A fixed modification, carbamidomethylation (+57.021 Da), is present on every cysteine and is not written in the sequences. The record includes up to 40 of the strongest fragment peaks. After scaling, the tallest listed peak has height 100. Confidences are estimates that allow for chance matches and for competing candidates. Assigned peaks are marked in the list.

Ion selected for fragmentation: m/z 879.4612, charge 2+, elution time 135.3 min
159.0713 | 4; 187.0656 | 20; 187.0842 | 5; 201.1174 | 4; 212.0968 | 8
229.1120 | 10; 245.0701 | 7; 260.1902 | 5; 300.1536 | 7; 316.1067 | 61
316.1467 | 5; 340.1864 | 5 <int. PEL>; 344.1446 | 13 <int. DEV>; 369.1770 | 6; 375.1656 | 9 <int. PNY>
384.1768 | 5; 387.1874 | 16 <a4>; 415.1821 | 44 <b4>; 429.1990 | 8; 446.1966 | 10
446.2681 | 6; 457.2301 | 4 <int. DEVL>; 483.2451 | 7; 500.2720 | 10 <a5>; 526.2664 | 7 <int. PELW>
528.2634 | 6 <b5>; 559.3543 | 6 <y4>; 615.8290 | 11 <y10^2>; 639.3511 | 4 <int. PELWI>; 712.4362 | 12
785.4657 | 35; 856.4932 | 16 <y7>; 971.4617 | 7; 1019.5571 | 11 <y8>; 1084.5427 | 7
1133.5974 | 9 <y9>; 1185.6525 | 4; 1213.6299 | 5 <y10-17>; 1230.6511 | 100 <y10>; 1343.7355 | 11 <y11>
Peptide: ADEVLPNYAPELWIK, probability 0.99
Error: +2.4 ppm | Share of listed intensity explained: 54% | Bonds covered: 6 of 14 | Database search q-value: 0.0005 | From protein: Aldehyde dehydrogenase (aldH2, O66595) | Protein positions: 53-67 | Species: Aquifex aeolicus | Residues the ladder does not order: A1-V4, A9-E11, L12-K15

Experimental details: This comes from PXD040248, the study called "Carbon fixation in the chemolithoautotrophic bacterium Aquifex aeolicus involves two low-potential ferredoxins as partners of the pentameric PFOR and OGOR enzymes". Source species: Aquifex aeolicus. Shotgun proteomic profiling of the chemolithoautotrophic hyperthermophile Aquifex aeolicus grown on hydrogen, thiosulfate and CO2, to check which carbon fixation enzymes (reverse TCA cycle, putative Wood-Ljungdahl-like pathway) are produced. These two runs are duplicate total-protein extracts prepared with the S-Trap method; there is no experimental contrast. The peptides result from digestion with trypsin. Tandem mass spectra were obtained on Q Exactive by means of HCD fragmentation.